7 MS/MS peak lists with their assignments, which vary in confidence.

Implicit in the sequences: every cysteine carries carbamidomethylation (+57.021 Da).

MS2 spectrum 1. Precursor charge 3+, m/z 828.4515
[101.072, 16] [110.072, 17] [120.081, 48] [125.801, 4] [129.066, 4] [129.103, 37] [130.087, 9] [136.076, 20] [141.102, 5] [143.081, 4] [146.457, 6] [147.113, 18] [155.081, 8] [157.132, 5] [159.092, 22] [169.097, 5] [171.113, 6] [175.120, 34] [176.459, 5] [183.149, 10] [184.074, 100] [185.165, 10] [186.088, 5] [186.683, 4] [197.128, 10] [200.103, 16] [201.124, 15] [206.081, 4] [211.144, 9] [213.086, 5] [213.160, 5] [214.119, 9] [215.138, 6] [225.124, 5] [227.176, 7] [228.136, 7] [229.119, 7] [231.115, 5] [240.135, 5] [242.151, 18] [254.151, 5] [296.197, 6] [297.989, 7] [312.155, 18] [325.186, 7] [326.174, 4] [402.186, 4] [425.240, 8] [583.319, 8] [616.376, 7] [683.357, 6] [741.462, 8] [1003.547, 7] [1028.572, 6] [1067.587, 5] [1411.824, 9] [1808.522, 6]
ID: no confident match

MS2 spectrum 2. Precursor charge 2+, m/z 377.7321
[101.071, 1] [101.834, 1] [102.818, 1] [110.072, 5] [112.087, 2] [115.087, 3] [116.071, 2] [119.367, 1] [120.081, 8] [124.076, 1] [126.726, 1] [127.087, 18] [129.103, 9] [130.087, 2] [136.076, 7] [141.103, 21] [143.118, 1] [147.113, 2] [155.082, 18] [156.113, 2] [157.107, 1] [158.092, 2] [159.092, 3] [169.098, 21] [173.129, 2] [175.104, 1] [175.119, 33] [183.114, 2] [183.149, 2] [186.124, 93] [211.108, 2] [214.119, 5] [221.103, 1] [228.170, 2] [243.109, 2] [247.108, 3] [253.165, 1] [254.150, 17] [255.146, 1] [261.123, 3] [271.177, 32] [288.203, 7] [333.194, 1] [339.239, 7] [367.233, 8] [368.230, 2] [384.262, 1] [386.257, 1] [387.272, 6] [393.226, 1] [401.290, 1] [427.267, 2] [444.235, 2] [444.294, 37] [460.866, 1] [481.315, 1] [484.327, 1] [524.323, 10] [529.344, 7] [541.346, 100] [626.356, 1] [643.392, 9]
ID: NVPGVLR
P(correct): 0.85
Alternative assignments: something else 0.15
PTMs: none
Chemical formula: C33H59N11O9
Monoisotopic mass: 753.4497 Da
Fragment annotation:
ion	m/z
immonium R-NH3	112.087
PG-CO internal	127.087
PG internal	155.082
y1-H2O	157.107
y1-NH3	158.092
y1	175.119
a2	186.124
b2	214.119
VPG internal	254.150
y5^2	271.177
y2	288.203
PGVL internal	367.233
y3	387.272
y4-NH3	427.267
y4	444.294
y5-NH3	524.323
y5	541.346

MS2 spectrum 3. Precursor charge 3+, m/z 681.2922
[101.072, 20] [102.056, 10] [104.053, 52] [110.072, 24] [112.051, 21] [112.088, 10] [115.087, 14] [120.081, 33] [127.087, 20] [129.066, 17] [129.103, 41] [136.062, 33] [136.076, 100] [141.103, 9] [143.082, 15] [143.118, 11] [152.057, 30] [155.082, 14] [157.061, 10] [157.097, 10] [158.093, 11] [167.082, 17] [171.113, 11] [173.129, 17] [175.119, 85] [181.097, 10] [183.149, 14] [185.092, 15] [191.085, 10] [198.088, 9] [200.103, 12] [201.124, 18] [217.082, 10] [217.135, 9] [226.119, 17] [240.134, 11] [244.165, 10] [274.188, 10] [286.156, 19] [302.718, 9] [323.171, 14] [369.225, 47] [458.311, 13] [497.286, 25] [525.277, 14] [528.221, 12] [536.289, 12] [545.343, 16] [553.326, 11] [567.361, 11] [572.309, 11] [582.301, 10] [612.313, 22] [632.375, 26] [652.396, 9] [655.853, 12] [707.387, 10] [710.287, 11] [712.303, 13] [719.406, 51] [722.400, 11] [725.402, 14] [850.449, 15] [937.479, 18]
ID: not identified

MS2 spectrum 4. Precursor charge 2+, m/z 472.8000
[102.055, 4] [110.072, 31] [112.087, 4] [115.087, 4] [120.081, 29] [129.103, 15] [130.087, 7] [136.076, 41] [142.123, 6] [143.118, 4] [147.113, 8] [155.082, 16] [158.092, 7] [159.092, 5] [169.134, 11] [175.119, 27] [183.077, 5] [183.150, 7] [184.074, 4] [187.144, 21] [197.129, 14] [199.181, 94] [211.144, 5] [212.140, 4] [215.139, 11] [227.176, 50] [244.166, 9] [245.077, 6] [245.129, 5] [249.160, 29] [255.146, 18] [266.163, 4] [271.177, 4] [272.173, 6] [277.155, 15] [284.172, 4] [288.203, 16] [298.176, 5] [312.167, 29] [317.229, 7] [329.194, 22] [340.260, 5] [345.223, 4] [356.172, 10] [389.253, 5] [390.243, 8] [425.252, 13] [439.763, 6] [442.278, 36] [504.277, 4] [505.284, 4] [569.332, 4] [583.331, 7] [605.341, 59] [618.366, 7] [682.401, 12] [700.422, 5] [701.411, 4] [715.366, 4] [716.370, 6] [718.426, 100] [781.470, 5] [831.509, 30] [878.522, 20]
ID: no peptide assigned

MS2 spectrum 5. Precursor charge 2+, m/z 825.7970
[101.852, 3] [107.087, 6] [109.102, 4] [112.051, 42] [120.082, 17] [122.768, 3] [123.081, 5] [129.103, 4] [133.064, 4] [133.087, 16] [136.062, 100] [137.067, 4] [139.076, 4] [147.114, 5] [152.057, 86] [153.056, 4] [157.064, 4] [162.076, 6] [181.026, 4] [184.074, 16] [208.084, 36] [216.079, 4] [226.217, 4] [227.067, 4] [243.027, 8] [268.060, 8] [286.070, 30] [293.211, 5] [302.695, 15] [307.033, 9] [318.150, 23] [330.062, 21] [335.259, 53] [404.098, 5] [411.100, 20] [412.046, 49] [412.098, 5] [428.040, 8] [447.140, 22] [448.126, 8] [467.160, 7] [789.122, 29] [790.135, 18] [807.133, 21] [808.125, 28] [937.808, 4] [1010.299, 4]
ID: no reliable match

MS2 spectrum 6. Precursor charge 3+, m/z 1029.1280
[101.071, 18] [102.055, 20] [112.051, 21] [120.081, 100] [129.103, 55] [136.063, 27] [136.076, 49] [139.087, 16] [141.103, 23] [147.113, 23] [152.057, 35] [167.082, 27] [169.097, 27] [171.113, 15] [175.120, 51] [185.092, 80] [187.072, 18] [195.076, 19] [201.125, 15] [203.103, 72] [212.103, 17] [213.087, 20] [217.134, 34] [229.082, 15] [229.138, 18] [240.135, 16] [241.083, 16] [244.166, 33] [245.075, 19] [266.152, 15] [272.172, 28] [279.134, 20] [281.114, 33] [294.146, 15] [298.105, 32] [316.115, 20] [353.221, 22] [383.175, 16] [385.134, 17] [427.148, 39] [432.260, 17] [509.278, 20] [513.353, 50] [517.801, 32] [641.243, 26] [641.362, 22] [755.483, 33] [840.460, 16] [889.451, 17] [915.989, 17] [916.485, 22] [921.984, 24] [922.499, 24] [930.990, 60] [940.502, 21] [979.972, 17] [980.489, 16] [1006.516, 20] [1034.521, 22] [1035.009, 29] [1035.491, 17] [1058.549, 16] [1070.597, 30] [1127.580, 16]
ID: not identified

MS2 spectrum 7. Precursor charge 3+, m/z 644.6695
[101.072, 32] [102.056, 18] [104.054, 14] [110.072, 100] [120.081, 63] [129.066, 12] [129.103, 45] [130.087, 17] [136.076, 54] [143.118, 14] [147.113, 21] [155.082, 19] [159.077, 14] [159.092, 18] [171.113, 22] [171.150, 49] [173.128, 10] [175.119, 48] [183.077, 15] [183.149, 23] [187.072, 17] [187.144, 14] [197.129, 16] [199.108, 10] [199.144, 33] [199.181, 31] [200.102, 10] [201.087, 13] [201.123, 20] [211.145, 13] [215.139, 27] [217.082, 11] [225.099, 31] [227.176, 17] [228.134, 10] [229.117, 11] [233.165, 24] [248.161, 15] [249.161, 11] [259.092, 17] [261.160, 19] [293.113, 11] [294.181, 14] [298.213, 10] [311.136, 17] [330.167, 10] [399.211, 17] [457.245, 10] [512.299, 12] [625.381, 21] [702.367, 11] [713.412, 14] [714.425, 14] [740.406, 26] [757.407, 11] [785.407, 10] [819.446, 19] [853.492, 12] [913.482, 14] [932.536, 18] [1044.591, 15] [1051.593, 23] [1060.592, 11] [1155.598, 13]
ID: VVVAGSTVGELAM(ox)HYLNR
P(correct): 0.15
Alternative assignments: IFTADIIYHLFDSFTK via the M+1 peak 0.10; something else 0.75
The evidence is split between these peptides.
Fragment annotation, taking the likeliest candidate:
ion	m/z
immonium E	102.056
immonium M	104.054
immonium H	110.072
immonium Y	136.076
a2	171.150
y1	175.119
b2	199.144
VAG internal	228.134
b3	298.213
y5	702.367
b8	713.412
y6-CH4SO	785.407

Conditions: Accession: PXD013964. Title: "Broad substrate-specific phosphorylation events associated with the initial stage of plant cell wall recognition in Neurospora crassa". The sample originates from Neurospora crassa. Mycelia lysed, reduced, alkylated, trypsin digested, C18 desalted; 200 µg peptides enriched for phosphopeptides by Fe3+-NTA IMAC; label-free LC-MS/MS on Q Exactive (HF) for global and phospho-proteome. The proteins underwent trypsin digestion.